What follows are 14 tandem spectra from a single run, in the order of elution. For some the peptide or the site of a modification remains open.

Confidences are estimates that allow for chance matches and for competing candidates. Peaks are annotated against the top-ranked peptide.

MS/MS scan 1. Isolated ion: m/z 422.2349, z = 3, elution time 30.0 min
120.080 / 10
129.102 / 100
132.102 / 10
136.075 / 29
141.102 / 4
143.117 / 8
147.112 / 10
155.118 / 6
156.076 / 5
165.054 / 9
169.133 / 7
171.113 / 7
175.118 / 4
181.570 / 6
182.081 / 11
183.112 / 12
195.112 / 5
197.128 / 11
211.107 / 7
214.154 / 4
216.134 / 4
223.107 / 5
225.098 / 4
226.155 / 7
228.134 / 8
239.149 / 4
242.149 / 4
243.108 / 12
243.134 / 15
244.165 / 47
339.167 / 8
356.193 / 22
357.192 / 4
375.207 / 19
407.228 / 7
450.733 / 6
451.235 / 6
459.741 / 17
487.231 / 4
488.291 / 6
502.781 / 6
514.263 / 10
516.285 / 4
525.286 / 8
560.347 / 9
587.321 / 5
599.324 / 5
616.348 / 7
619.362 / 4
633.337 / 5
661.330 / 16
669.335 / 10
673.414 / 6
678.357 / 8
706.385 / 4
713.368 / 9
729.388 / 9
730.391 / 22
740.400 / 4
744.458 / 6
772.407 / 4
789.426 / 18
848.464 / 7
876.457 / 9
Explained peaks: 120.080 (immonium F) | 132.102 (y1) | 216.134 (b2) | 243.134 (y2-H2O) | 356.193 (b6-H2O²⁺) | 502.781 (b8²⁺) | 516.285 (y8-H2O²⁺) | 525.286 (y8²⁺) | 729.388 (b6) | 848.464 (a7) | 876.457 (b7)
Candidates:
  SKVREEFKEL (85%)
Mods: none
Matched intensity: 16%
Cleavages seen: 5 of 9
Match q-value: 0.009

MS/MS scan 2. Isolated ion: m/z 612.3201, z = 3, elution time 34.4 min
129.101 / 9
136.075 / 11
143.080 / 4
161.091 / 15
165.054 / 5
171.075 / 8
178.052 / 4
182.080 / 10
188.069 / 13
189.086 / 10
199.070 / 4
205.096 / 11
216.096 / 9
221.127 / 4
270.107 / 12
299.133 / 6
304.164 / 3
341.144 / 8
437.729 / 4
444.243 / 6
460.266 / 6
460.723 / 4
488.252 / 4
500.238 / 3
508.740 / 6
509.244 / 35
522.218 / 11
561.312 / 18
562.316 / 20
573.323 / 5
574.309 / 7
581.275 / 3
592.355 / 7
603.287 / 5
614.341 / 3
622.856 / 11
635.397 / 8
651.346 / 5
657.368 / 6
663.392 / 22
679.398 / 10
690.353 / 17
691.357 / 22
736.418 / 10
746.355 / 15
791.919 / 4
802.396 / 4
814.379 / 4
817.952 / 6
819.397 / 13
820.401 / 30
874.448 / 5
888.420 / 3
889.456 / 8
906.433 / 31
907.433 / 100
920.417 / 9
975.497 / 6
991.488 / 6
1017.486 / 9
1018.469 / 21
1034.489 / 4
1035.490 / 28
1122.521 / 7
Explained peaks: 136.075 (immonium Y) | 182.080 (y1) | 522.218 (y5) | 573.323 (b11²⁺) | 592.355 (b6) | 635.397 (a7) | 657.368 (b13²⁺) | 663.392 (b7) | 791.919 (b16²⁺)
Candidates:
  LRAPPGAPEKQPAPGDAY (90%)
Mods: none
Matched intensity: 12%
Cleavages seen: 6 of 17
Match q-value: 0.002

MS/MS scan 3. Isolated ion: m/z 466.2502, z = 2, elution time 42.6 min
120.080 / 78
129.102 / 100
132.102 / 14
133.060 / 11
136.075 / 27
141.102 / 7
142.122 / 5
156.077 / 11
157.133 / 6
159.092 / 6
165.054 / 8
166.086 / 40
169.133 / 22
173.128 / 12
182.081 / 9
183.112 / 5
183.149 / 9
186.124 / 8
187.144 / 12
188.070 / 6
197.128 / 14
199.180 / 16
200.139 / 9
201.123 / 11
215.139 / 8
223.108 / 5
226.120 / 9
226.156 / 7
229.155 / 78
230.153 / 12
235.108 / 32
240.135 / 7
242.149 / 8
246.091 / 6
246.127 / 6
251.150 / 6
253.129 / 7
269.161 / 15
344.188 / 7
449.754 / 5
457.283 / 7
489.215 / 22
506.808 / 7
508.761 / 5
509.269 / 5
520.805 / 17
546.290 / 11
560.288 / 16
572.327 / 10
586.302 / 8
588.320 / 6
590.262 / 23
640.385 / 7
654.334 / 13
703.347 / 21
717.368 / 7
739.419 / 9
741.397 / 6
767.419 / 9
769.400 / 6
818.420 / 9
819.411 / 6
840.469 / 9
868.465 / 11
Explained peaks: 132.102 (y1) | 187.144 (a2) | 197.128 (b2-H2O) | 215.139 (b2) | 229.155 (y2) | 344.188 (y3) | 457.283 (b4) | 489.215 (internal-KNMD) | 588.320 (b5) | 703.347 (b6) | 717.368 (y6) | 818.420 (y7)
Candidates:
  LTKNMDPL (95%)
Mods: none
Matched intensity: 22%
Cleavages seen: 6 of 7
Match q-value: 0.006

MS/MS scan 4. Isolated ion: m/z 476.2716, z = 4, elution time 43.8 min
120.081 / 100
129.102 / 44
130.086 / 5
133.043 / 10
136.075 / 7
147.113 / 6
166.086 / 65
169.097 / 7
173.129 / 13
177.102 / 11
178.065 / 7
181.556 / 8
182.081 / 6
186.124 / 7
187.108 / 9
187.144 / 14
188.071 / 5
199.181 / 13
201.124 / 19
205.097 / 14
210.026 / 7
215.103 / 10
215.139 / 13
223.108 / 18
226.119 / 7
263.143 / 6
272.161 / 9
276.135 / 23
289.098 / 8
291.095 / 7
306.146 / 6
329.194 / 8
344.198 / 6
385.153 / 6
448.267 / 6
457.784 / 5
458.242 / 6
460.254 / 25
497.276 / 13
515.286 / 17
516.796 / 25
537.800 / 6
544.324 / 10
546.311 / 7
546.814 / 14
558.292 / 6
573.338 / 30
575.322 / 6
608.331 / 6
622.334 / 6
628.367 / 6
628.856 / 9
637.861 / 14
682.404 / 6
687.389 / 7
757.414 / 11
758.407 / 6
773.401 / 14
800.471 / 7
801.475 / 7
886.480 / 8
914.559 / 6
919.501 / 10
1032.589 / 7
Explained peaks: none
Candidates: unassigned

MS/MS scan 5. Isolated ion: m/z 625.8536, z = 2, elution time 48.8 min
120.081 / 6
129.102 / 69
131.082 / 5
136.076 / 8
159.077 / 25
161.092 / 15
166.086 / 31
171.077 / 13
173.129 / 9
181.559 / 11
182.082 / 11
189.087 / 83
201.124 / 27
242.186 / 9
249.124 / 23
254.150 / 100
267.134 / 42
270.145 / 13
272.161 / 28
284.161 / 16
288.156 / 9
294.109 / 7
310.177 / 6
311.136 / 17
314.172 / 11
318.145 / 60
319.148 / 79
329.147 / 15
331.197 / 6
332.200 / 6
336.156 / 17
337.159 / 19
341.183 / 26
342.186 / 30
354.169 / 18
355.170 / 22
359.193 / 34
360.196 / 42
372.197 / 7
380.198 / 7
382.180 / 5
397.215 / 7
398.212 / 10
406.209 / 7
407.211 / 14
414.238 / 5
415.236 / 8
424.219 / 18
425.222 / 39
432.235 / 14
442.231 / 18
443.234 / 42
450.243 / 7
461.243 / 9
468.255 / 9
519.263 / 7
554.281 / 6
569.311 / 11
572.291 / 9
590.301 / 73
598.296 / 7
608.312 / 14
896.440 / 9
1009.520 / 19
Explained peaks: 136.076 (immonium Y) | 182.082 (y1) | 242.186 (b2) | 569.311 (y10²⁺) | 896.440 (y8) | 1009.520 (y9)
Candidates:
  IKLEKLGEGTY (60%)

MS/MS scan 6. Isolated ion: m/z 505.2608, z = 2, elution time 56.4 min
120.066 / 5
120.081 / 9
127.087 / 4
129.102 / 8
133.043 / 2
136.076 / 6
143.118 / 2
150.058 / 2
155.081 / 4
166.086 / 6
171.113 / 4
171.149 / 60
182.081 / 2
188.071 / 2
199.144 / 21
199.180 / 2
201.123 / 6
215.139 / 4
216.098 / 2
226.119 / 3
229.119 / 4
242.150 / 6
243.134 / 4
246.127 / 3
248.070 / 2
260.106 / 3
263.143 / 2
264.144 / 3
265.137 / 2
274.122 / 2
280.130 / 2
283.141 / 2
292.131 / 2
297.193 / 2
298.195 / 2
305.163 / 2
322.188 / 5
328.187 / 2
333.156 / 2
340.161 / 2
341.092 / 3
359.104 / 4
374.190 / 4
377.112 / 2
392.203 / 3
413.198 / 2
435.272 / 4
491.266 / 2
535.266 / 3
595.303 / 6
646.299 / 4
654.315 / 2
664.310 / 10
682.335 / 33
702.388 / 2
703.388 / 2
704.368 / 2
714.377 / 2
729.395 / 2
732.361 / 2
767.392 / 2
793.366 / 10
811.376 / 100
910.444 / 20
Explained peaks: 120.081 (immonium F) | 133.043 (immonium C(cam)) | 166.086 (y1) | 171.149 (a2) | 199.144 (b2) | 201.123 (internal-VE-CO) | 229.119 (internal-VE) | 246.127 (internal-C[+57.0215]I-CO) | 248.070 (internal-SC[+57.0215]) | 274.122 (internal-C[+57.0215]I) | 305.163 (y2-NH3) | 322.188 (y2) | 328.187 (b3) | 333.156 (y5-NH3²⁺) | 359.104 (internal-ESC[+57.0215]-H2O) | 377.112 (internal-ESC[+57.0215]) | 435.272 (y3) | 595.303 (y4) | 682.335 (y5) | 793.366 (y6-H2O) | 811.376 (y6) | 910.444 (y7)
Candidates:
  VVESC[+57.0215]IRF (99%)
Mods: carbamidomethylation on C5
Matched intensity: 70%
Cleavages seen: 7 of 7
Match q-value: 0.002

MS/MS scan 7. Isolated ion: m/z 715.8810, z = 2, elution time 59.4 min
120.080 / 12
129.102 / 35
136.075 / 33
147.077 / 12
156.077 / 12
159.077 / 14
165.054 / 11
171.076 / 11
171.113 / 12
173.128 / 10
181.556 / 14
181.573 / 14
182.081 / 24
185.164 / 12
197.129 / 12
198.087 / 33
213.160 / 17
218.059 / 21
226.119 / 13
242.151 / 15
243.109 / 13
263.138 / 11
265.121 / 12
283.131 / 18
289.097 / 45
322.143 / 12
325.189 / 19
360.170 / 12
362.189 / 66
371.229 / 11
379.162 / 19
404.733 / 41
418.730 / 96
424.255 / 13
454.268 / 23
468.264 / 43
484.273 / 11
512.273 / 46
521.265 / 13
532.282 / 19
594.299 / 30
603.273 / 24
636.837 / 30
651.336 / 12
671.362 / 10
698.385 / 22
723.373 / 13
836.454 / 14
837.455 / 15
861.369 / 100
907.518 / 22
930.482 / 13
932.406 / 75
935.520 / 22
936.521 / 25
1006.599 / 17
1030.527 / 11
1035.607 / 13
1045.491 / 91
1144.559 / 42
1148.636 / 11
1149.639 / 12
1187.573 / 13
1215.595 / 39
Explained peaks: 120.080 (immonium F) | 136.075 (immonium Y) | 182.081 (y1) | 265.121 (y2-H2O) | 283.131 (y2) | 322.143 (y3-H2O) | 325.189 (internal-PNL) | 362.189 (b6²⁺) | 379.162 (y4-H2O) | 418.730 (b7²⁺) | 424.255 (internal-PNLV) | 468.264 (b8²⁺) | 512.273 (b4) | 671.362 (y12-H2O²⁺) | 723.373 (b6) | 836.454 (b7) | 837.455 (b7+i) | 935.520 (b8) | 936.521 (b8+i) | 1148.636 (b11) | 1149.639 (b11+i)
Candidates:
  ARFHPNLVVGGTY (95%)
Mods: none
Matched intensity: 34%
Cleavages seen: 6 of 12
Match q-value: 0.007

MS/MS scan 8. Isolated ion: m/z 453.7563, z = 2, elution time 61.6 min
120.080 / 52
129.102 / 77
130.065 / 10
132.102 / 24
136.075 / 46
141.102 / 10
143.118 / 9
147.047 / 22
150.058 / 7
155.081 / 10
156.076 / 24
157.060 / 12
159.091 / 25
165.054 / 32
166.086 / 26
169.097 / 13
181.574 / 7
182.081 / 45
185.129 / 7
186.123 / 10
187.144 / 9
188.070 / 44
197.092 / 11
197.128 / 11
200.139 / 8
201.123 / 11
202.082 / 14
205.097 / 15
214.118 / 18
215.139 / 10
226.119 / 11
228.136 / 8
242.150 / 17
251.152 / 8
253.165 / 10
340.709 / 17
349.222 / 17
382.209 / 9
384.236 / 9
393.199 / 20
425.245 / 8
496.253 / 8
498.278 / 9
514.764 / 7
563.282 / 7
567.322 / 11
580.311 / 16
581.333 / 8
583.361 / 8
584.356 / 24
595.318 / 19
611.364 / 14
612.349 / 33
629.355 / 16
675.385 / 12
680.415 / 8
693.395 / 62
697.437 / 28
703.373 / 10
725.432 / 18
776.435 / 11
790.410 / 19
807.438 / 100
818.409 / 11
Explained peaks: 136.075 (immonium Y) | 182.081 (y1) | 186.123 (a2) | 197.092 (b2-NH3) | 214.118 (b2) | 384.236 (internal-NLR) | 563.282 (y4-NH3) | 580.311 (y4) | 584.356 (a5) | 595.318 (b5-NH3) | 612.349 (b5) | 675.385 (y5-H2O) | 693.395 (y5) | 697.437 (a6) | 725.432 (b6) | 790.410 (y6-NH3) | 807.438 (y6)
Candidates:
  VNLRELY (95%)
Mods: none
Matched intensity: 39%
Cleavages seen: 5 of 6
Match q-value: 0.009

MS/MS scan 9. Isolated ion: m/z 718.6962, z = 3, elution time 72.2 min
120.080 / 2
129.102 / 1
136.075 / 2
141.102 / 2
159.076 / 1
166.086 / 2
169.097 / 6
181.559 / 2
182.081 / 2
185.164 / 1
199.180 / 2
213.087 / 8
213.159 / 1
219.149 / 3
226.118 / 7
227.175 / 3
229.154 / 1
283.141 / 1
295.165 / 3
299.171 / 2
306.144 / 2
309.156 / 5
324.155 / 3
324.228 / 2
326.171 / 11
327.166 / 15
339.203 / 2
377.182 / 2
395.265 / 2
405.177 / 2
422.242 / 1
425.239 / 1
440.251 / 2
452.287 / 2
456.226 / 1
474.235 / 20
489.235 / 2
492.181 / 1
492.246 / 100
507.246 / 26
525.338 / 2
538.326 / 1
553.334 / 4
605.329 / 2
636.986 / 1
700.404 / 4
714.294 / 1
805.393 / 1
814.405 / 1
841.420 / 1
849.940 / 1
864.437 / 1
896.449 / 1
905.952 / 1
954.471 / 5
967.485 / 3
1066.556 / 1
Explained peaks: 120.080 (immonium F) | 136.075 (immonium Y) | 182.081 (y1) | 219.149 (a2) | 841.420 (y16²⁺) | 896.449 (y8) | 905.952 (y17²⁺) | 954.471 (y18²⁺) | 967.485 (y9) | 1066.556 (y10)
Candidates:
  FVPEGSDLDKVAAERATSVY (90%)
Mods: none
Matched intensity: 7%
Cleavages seen: 7 of 19
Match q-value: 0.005

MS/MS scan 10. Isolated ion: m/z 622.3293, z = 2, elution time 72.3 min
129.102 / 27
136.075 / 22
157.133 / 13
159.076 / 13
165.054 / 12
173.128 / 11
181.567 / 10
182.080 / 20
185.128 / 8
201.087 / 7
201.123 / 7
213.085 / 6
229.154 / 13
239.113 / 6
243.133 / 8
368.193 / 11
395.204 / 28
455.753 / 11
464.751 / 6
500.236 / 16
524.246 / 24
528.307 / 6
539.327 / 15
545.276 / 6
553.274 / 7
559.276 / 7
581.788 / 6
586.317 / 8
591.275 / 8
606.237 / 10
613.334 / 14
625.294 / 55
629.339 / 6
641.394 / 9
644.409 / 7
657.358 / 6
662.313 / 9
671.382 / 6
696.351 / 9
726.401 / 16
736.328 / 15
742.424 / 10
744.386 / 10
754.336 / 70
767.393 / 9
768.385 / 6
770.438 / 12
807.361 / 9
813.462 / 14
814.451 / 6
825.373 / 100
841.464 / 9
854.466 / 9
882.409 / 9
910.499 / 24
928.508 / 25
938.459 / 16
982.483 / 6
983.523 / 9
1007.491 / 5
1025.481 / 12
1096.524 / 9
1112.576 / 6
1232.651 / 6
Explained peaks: none
Candidates: unassigned
Seems to contain ions of: ALKQSLEASLAETEGRY (3+), giving 182.080 (y1) | 185.128 (b2) | 395.204 (y3) | 524.246 (y4) | 625.294 (y5) | 641.394 (b6) | 754.336 (y6) | 770.438 (b7) | 825.373 (y7) | 928.508 (b9) | 938.459 (y8) | 1096.524 (y10)

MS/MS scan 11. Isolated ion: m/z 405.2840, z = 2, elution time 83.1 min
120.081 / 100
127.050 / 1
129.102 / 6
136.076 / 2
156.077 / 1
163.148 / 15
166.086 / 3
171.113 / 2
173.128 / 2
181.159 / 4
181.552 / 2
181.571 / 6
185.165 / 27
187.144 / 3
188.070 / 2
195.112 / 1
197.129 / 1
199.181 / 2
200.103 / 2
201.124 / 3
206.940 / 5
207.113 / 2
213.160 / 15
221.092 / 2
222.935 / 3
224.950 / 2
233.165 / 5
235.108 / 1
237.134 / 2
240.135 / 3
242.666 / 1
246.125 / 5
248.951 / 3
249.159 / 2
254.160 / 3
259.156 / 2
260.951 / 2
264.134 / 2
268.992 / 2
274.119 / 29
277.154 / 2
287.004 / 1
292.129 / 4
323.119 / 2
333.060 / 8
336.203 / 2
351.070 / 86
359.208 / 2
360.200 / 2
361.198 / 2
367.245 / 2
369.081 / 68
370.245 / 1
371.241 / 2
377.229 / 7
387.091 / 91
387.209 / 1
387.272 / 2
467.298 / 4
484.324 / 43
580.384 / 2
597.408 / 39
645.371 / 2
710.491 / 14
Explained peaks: 185.165 (a2) | 213.160 (b2) | 242.666 (y4²⁺) | 367.245 (internal-LPR) | 370.245 (y3-NH3) | 387.272 (y3) | 467.298 (y4-NH3) | 484.324 (y4) | 580.384 (y5-NH3) | 597.408 (y5) | 710.491 (y6)
Candidates:
  VLLPRVL (65%)
  VLLPLRV (10%)
  VLLPRLV (10%)
More than one sequence is compatible with the scan.

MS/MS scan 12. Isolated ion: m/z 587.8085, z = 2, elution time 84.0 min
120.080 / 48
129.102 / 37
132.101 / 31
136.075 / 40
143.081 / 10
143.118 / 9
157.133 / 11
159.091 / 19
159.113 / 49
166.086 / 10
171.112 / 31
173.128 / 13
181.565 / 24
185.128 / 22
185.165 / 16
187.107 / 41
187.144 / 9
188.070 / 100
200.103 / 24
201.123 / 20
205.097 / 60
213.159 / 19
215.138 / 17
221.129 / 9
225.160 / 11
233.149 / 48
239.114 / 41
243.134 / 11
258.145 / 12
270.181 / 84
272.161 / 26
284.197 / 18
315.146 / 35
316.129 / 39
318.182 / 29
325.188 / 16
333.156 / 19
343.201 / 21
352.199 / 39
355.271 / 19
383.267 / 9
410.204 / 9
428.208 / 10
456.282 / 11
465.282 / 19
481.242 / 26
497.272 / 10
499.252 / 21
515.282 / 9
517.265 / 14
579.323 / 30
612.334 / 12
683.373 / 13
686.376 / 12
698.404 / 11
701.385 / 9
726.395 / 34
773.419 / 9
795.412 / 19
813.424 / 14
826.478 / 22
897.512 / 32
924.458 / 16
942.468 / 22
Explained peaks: 120.080 (immonium F) | 132.101 (y1) | 215.138 (y2-H2O) | 233.149 (y2) | 239.114 (b2) | 352.199 (b3) | 465.282 (b4) | 579.323 (b5) | 726.395 (b6) | 795.412 (b7-H2O) | 813.424 (b7) | 924.458 (b8-H2O) | 942.468 (b8)
Candidates:
  THLINFSETL (99%)
Mods: none
Matched intensity: 25%
Cleavages seen: 8 of 9
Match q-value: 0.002

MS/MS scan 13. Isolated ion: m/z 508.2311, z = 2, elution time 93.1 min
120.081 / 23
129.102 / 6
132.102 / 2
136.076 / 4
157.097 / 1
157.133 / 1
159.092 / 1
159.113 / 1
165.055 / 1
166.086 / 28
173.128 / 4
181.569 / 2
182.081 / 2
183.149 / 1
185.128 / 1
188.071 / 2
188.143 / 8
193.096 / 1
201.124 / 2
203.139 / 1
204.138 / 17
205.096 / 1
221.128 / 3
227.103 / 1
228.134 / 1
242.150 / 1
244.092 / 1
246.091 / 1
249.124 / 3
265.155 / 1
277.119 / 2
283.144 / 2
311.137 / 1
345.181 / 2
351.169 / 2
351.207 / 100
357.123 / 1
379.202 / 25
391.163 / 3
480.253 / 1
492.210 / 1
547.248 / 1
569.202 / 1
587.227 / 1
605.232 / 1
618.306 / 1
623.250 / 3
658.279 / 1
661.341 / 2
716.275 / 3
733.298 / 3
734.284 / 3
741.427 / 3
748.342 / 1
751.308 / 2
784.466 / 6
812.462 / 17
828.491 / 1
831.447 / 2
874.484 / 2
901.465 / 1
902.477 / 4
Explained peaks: 120.081 (immonium F) | 166.086 (y1) | 221.128 (a2) | 228.134 (internal-AGV) | 249.124 (b2) | 265.155 (y2) | 391.163 (internal-FEN) | 492.210 (b4) | 623.250 (b5) | 733.298 (b7-H2O) | 734.284 (b7-NH3) | 751.308 (b7)
Candidates:
  TFENMAGVF (90%)
Mods: none
Matched intensity: 23%
Cleavages seen: 5 of 8
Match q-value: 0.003

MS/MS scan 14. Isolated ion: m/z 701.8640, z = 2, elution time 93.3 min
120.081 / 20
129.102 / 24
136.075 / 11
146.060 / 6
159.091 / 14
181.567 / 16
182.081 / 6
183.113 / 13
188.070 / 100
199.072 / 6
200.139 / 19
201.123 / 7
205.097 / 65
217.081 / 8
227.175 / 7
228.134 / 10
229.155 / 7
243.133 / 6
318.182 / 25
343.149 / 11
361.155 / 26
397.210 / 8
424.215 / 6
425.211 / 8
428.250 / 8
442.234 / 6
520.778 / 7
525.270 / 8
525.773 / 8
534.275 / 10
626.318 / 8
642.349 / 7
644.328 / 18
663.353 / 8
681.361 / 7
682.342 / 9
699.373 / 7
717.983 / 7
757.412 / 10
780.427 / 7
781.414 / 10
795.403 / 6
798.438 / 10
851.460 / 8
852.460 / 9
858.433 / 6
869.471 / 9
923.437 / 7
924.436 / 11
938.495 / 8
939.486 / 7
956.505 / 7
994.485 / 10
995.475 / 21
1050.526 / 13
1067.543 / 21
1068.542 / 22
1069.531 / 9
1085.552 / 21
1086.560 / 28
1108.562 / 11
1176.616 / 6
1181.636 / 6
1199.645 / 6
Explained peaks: 159.091 (immonium W) | 200.139 (a2) | 205.097 (y1) | 228.134 (b2) | 318.182 (y2) | 424.215 (b4-H2O) | 425.211 (b4-NH3) | 428.250 (internal-KEVA) | 442.234 (b4) | 534.275 (b10-H2O²⁺) | 681.361 (b6-H2O) | 682.342 (b6-NH3) | 699.373 (b6) | 780.427 (b7-H2O) | 781.414 (b7-NH3) | 798.438 (b7) | 851.460 (b8-H2O) | 852.460 (b8-NH3) | 869.471 (b8) | 938.495 (b9-H2O) | 939.486 (b9-NH3) | 956.505 (b9) | 1067.543 (b10-H2O) | 1068.542 (b10-NH3) | 1085.552 (b10) | 1086.560 (b10+i)
Candidates:
  QVDVKEVASEIW (99%)
Mods: none
Matched intensity: 43%
Cleavages seen: 8 of 11
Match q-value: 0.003

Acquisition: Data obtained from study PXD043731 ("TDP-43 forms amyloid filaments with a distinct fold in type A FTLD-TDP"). This sample is of Homo sapiens origin. The study determines cryo-EM structures of assembled TDP-43 filaments from prefrontal cortex of individuals with type A FTLD-TDP. Mass spectrometry of the sarkosyl-insoluble, pronase-treated filament fraction was used to identify post-translational modifications of assembled TDP-43. The two runs are STAGE-tip fractions of chymotryptic digests; there is no control group. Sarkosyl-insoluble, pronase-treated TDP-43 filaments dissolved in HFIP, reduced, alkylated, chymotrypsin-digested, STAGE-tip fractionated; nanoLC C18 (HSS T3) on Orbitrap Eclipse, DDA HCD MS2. Proteolysis was carried out with chymotrypsin. Instrument = Orbitrap Eclipse; fragmentation = HCD.